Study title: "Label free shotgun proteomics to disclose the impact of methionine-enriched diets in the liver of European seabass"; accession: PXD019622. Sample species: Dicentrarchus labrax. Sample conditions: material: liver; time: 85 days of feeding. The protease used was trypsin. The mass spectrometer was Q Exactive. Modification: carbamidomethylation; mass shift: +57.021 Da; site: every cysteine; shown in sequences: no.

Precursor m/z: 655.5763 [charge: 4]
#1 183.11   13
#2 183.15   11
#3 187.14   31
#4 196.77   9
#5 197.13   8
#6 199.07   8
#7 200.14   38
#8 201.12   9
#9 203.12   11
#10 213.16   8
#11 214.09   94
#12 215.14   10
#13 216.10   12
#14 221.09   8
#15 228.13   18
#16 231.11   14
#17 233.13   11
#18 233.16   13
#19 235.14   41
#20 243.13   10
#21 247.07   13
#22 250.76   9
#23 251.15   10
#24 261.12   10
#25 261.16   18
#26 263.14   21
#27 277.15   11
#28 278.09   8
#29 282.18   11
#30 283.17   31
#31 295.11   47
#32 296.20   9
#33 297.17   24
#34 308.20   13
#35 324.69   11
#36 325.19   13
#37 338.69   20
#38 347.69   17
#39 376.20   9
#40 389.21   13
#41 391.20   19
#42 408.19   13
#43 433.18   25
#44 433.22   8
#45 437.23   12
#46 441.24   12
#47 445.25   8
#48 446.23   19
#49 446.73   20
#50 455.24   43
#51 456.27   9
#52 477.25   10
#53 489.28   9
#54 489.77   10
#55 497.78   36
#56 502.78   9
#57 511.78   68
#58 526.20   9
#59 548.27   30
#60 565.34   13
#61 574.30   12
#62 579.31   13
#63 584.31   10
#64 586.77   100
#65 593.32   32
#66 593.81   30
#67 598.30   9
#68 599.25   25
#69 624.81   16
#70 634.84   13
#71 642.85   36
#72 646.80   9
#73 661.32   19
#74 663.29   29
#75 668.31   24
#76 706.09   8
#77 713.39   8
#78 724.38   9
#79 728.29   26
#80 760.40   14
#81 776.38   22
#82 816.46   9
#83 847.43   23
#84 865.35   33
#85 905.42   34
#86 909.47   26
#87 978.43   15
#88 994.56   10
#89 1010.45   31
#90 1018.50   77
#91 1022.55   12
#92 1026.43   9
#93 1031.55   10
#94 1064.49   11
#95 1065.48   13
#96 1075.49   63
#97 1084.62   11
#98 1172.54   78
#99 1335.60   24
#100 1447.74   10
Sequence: RLWHTTNIYVYPPLHEYCEK
Chance of being right: 0.99
PTMs: only the fixed ones | Elemental formula: C122H175N31O32S | Precursor mass error: +0.8 ppm | Matched intensity: 41% | Bond coverage: 12 of 19 | Protein match: Alanine--glyoxylate aminotransferase 2, mitochondrial (LOC127370292, A0A8C4HAX1) | Location: 138-157 | Protein's organism: Dicentrarchus labrax | Measured neutral mass: 2618.276 Da
Ion assignments: 599.25 (y4); 728.29 (y5 +E); 865.35 (y6 +H); 433.18 (y6++); 978.43 (y7 +L); 1075.49 (y8 +P); 1172.54 (y9 +P); 586.77 (y9++); 1335.60 (y10 +Y); 668.31 (y10++); 456.27 (b3 +RLW); 297.17 (b4++ +H); 347.69 (b5++ +T); 909.47 (b7 +TN); 455.24 (b7++); 1022.55 (b8 +I); 511.78 (b8++); 642.85 (b10++ +YV); 1447.74 (b11 +Y); 724.38 (b11++); 338.69 (b5-H2O++); 389.21 (b6-H2O++); 446.23 (b7-H2O++); 502.78 (b8-H2O++); 584.31 (b9-H2O++); 994.56 (a8); 308.20 (internal PPL); 391.20 (internal NIY); 437.23 (internal LWH); 445.25 (internal PPLH); 477.25 (internal PLHE); 574.30 (internal PPLHE); 446.73 (b7-H2O++ isotope)